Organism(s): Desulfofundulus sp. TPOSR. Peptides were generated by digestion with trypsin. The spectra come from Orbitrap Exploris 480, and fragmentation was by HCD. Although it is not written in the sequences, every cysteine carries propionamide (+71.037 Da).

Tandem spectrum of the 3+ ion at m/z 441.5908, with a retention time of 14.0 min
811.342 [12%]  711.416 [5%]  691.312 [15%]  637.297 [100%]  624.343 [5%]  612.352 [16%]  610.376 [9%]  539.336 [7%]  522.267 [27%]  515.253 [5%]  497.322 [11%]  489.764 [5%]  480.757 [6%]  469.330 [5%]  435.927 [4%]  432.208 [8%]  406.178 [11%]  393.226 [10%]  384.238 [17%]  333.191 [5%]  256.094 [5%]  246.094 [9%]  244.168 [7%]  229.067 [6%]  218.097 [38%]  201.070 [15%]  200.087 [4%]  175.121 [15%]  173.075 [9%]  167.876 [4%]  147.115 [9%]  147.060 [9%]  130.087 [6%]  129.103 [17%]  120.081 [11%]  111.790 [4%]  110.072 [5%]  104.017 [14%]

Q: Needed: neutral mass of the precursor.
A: 1321.751 Da [(m/z − 1.00728) × 3].

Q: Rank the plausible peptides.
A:
1. RAVGLDTAGHVVK (secure, 99%)

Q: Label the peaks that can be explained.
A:
147.115 → y1
539.336 → y5
610.376 → y6
711.416 → y7
384.238 → b4
497.322 → b5
612.352 → b6
489.764 → b10^2
129.103 → y1-H2O
130.087 → y1-NH3
480.757 → b10-H2O^2
469.330 → a5
435.927 → p-NH3^3
393.226 → internal GHVV
110.072 → immonium H

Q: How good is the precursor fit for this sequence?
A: With a calculated m/z of 441.5895, the error comes to +3.0 ppm.

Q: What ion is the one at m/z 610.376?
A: The ion y6 accounts for m/z 610.376: the last 6 residues (AGHVVK), charge 1+.